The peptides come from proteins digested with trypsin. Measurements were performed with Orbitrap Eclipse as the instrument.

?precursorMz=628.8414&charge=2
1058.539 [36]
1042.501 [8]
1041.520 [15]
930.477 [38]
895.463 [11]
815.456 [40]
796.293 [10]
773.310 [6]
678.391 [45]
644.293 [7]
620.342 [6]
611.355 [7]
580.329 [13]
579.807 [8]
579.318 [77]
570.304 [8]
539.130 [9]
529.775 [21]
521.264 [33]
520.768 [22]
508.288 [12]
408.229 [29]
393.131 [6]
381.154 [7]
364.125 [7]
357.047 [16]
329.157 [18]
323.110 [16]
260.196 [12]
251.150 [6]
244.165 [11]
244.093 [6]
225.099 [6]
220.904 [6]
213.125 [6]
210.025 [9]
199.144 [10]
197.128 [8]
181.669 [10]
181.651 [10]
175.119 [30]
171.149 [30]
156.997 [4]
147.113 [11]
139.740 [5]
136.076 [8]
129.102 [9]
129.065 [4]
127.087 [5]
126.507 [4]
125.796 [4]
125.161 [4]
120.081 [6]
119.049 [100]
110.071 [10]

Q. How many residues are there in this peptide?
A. Peptide length = 11 residues.

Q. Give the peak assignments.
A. 175.119 y1, 508.288 y4, 579.318 y5, 678.391 y6, 815.456 y7, 408.229 y7++, 930.477 y8, 1058.539 y9, 529.775 y9++, 199.144 b2, 1041.520 y9-NH3, 520.768 y9-H2O++, 521.264 y9-NH3++, 570.304 y10-H2O++, 171.149 a2, 244.093 int(QD), 381.154 int(QDH), 110.071 imm(H), 120.081 imm(F)

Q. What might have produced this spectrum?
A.
1. VVQDHVASVFR | 0.99

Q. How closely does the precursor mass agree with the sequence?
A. Calculated m/z: 628.8409; error: +0.7 ppm.

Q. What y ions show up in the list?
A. y1, y4, y5, y6, y7, y8 and y9.

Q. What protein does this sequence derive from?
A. SnoaL-like domain-containing protein (Rv0333, O33273), residues 94 to 104.

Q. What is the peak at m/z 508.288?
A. The ion at m/z 508.288 is y4, corresponding to the last 4 residues (SVFR), charge 1+.